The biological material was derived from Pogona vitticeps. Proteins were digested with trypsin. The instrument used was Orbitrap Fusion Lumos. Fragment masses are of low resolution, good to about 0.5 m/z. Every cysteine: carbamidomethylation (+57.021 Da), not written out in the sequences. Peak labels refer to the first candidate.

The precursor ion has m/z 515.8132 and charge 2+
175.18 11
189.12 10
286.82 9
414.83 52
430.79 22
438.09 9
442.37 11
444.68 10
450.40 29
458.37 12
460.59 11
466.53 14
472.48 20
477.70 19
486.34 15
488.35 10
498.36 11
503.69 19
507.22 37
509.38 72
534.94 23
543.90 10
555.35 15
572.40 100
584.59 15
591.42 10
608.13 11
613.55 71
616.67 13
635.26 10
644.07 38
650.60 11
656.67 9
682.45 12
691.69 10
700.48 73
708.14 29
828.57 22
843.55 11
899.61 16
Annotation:
175.18,y1 +R
458.37,y4 +AIV
572.40,y5 +N
286.82,y5^2
700.48,y6 +K
828.57,y7 +K
414.83,y7^2
899.61,y8 +A
450.40,y8^2
442.37,b4-NH3
555.35,b5-H2O or y5-NH3
507.22,parent-H2O^2
ID: MAKKNAIVR
ID confidence: 99%
Calculated monoisotopic mass: 1029.6117 Da; Intensity explained: 42%; Backbone bonds with an ion: 6 of 8; Order taken from the database: A6-V8